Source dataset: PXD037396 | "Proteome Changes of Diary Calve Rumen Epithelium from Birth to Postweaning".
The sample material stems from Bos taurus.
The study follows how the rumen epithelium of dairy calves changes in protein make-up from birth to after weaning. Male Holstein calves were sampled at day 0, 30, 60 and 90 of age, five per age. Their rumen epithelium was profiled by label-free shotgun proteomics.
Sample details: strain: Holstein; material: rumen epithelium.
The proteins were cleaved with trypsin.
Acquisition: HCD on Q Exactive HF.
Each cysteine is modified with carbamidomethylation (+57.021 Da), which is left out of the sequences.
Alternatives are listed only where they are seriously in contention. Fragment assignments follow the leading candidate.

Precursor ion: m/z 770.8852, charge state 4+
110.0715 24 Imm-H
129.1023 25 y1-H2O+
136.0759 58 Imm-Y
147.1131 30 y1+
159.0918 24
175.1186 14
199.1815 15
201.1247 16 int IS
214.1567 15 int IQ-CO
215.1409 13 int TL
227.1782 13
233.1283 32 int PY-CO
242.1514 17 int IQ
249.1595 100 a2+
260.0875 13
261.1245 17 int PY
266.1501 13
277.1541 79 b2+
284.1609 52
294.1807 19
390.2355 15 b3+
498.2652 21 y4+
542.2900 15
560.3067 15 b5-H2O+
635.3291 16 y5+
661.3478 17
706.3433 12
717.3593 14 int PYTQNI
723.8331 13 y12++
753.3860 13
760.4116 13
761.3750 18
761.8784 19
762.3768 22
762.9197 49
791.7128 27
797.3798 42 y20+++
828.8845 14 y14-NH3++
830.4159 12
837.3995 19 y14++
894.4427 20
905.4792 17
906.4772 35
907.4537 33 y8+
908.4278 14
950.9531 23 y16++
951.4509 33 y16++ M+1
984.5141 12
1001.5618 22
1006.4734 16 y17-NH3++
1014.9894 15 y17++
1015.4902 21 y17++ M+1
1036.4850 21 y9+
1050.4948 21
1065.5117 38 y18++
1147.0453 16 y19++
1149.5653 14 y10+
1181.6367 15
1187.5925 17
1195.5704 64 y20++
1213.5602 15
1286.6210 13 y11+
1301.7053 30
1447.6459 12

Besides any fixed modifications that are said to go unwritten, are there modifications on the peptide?
Modifications to report: none.

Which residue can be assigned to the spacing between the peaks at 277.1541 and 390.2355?
A residue mass of 113.0841, that of leucine or isoleucine (L/I), matches the observed gap of 113.0814.

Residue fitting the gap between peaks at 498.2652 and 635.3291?
Difference 137.0639, in line with histidine (H) (residue mass 137.0589).

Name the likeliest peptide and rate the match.
IYISTLPYTQNIQVCHIEGSQHHVDK, secure, 99%

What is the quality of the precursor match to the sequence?
Error in ppm: -2.2 (calculated m/z 770.8869).

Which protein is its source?
A-kinase anchoring protein 1 (AKAP1, E1BMU6), residues 581 to 606.

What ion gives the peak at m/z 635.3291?
The peak at m/z 635.3291 is y5+: the last 5 residues (HHVDK), charge 1+.

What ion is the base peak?
It is a2+ at m/z 249.1595: the first 2 residues (IY), charge 1+, minus CO.